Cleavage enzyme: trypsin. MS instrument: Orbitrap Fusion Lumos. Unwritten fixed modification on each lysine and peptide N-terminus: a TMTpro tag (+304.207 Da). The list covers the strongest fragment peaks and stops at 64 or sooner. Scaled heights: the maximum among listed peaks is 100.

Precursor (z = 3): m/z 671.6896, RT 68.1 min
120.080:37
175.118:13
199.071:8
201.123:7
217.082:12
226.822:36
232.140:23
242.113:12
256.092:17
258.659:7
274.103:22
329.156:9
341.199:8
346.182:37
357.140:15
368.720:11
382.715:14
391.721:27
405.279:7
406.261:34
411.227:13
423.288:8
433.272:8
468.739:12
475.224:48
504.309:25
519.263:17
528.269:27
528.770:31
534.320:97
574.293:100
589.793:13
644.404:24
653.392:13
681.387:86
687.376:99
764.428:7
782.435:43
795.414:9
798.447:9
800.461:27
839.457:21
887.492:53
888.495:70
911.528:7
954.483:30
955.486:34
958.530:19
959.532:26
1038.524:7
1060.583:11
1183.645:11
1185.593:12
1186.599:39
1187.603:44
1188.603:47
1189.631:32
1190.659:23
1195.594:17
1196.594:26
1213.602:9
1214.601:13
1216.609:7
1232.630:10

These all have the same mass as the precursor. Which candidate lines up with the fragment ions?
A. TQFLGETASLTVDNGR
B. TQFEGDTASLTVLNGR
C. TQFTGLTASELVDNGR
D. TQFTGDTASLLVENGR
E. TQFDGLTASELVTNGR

TQFTGDTASLLVENGR, choice D. b and y ions with a match: 6 for A, 6 for B, 8 for C, 16 for D and 6 for E.

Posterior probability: 99%
Peak labels: 175.118 [y(1)+] | 232.140 [y(2)+] | 346.182 [y(3)+] | 475.224 [y(4)+] | 574.293 [y(5)+] | 687.376 [y(6)+] | 800.461 [y(7)+] | 887.492 [y(8)+] | 958.530 [y(9)+] | 406.261 [b(1)+] | 534.320 [b(2)+] | 681.387 [b(3)+] | 782.435 [b(4)+] | 839.457 [b(5)+] | 954.483 [b(6)+] | 1213.602 [b(9)+] | 329.156 [y(3)-NH3+] | 1214.601 [y(12)-NH3+] | 764.428 [b(4)-H2O+] | 1195.594 [b(9)-H2O+] | 653.392 [a(3)+] | 199.071 [int(DT-H2O)] | 201.123 [int(SL)] | 217.082 [int(DT)] | 256.092 [int(TGD-H2O)] | 274.103 [int(TGD)] | 120.080 [F immonium] | 955.486 [b(6)+ M+1]